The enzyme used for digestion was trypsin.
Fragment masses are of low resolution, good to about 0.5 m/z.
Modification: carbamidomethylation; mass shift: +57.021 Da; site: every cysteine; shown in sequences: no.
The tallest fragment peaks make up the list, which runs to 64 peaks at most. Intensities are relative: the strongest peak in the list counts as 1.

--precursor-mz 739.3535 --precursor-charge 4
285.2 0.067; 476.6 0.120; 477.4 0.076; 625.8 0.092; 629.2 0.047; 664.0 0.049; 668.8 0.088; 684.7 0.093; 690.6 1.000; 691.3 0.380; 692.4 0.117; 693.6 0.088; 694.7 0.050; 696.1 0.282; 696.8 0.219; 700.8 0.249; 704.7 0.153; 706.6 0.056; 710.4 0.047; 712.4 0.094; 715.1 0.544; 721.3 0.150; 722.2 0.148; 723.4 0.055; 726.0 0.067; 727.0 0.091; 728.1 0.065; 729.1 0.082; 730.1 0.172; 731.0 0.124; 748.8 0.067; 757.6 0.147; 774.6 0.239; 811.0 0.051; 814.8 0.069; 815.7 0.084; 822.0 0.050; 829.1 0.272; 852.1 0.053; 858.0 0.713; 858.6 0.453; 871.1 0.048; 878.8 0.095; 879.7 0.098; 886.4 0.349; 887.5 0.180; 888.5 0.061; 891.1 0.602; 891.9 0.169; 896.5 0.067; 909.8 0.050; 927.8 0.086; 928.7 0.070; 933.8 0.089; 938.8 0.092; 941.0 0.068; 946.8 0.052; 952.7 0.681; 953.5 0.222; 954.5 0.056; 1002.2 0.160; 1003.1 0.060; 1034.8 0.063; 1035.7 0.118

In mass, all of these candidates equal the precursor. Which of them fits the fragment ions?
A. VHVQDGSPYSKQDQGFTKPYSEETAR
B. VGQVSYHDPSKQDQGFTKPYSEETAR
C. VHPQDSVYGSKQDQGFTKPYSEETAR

B, that is, VGQVSYHDPSKQDQGFTKPYSEETAR.

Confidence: secure
What each peak is: 285.2 [b3] | 664.0 [b12(2+)] | 668.8 [b18(3+)] | 690.6 [y18(3+)] | 729.1 [y19(3+)] | 757.6 [y13(2+)] | 774.6 [y20(3+)] | 829.1 [y21(3+)] | 858.0 [y22(3+)] | 886.4 [b8] | 891.1 [y23(3+)] | 927.8 [b25(3+) or y24-H2O(3+)] | 933.8 [y24(3+)] | 952.7 [y8] | 953.5 [y8 iso1] | 1002.2 [b18(2+)]